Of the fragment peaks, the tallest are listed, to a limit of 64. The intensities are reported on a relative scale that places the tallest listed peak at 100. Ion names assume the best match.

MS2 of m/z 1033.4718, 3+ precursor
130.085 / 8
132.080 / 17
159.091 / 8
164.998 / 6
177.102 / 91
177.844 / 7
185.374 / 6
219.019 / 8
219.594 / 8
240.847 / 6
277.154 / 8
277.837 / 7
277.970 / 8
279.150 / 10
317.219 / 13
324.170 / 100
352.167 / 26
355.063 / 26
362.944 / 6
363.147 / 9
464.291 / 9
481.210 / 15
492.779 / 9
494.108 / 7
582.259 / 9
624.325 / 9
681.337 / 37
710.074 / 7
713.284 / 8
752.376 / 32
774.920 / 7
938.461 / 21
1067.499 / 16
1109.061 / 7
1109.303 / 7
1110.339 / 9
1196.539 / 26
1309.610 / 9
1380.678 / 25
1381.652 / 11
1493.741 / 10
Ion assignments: 130.09 = y1-NH3 | 159.09 = W immonium | 177.10 = a1 | 277.15 = int. YI | 317.22 = y3 | 324.17 = a2 | 352.17 = b2 | 464.29 = y4 | 481.21 = b3 | 582.26 = b4 | 624.33 = y5 | 681.34 = y6 | 713.28 = b11-NH3 2+ | 752.38 = y7 | 938.46 = y8 | 1067.50 = y9 | 1196.54 = y10 | 1309.61 = y11 | 1380.68 = y12 | 1493.74 = y13
Match: (+57.02)-FFETC(+57.02)DLDNDKYIALEEWAGC(+57.02)FGIK
Probability: 0.70

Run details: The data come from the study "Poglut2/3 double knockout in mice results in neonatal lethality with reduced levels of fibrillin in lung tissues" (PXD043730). The sample is from Mus musculus. The peptides result from digestion with trypsin. Acquisition: HCD on Q Exactive.